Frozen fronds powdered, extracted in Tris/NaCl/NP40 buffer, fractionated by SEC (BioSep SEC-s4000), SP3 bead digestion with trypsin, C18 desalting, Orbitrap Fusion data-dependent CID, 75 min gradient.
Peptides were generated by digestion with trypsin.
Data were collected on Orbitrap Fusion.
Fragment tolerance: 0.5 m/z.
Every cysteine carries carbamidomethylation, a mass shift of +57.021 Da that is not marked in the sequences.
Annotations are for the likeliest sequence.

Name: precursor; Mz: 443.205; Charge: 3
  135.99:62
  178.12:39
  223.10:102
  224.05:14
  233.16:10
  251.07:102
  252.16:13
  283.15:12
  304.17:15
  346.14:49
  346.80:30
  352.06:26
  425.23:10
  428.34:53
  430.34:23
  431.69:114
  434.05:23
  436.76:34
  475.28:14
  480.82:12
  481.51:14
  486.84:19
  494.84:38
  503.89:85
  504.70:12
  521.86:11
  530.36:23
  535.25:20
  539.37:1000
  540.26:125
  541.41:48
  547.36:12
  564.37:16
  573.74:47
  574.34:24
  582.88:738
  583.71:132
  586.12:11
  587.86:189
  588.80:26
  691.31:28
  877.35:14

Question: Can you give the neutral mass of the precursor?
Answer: Applying (m/z − 1.00728) × 3 yields 1326.593 Da.

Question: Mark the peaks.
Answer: {"a2": 223.10, "b2": 251.07, "y8-18^2+": 430.34, "y9-18^2+": 494.84, "y9^2+": 503.89, "y10-18^2+": 530.36, "y10^2+": 539.37, "y11-18^2+": 573.74, "y11^2+": 582.88, "y6": 691.31, "y8": 877.35}

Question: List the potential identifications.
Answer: YSAEGESEEAKK
Chance of being right: 0.99
Not ruled out: none close

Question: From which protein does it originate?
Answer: Fructose-bisphosphate aldolase (KP509_10G074300, A0A8T2U2Q9), residues 373 to 384 (shared; other genes: 1).